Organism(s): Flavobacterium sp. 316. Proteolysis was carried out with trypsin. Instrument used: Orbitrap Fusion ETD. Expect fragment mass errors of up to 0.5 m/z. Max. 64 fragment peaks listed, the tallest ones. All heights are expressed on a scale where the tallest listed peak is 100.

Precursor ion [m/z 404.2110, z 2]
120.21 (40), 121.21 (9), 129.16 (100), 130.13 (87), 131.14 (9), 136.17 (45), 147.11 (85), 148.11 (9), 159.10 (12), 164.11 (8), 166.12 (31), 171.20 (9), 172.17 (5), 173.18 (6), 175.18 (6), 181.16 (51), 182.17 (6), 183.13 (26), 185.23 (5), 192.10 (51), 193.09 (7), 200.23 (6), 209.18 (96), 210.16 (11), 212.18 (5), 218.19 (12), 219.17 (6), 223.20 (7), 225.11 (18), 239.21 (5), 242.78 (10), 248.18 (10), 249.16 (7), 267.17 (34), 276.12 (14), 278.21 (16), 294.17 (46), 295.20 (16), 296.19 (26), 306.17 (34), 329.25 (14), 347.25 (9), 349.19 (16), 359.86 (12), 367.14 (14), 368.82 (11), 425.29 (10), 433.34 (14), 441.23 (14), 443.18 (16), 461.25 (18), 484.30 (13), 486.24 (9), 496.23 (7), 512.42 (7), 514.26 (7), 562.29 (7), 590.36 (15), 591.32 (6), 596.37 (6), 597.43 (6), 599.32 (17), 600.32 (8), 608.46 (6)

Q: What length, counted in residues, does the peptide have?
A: The peptide has 7 residues.

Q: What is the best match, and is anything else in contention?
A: AHSAFFK
Reliability: 99%

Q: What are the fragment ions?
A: F immonium = 120.21; y1-H2O+ = 129.16; y1+ = 147.11; a2+ = 181.16; b2+ = 209.18; y2-H2O+ = 276.12; b3-H2O+ = 278.21; y2+ = 294.17; b3+ = 296.19; b4-H2O+ = 349.19; b4+ = 367.14; y6++ = 368.82; y3+ = 441.23; b5-H2O+ = 496.23; y4+ = 512.42; b5+ = 514.26; y5+ = 599.32; y5+ isotope = 600.32

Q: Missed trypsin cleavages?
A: No, none.

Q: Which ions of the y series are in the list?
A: y1, y2, y3, y4, y5 and y6.